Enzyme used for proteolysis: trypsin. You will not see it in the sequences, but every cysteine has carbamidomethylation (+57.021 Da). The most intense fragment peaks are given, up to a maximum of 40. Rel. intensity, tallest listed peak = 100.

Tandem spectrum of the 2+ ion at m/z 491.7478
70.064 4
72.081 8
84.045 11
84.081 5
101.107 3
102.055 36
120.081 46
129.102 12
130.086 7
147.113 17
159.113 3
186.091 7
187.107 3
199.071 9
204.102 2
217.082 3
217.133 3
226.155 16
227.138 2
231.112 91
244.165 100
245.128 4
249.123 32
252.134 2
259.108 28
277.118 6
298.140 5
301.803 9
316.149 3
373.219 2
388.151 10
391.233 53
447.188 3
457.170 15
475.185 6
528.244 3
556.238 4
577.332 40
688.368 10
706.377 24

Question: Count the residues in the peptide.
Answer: 8 amino acid residues.

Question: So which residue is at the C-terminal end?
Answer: Lysine, written K.

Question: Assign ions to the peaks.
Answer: 147.113 y1 | 244.165 y2 | 391.233 y3 | 577.332 y5 | 706.377 y6 | 277.118 b2 | 129.102 y1-H2O | 130.086 y1-NH3 | 226.155 y2-H2O | 227.138 y2-NH3 | 688.368 y6-H2O | 259.108 b2-H2O | 388.151 b3-H2O | 475.185 b4-H2O | 102.055 a1 | 249.123 a2 | 159.113 internal SV-CO | 187.107 internal SV | 199.071 internal ES-H2O | 217.082 internal ES | 217.133 internal FP-CO | 245.128 internal FP | 298.140 internal ESV-H2O | 316.149 internal ESV | 70.064 P immonium | 72.081 V immonium | 84.045 E-H2O immonium | 84.081 K-NH3 immonium | 101.107 K immonium | 120.081 F immonium

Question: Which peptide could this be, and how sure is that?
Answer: EFESVFPK, probability 99%

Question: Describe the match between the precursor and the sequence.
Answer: The calculated m/z equals 491.7477; accordingly, the error equals +0.3 ppm.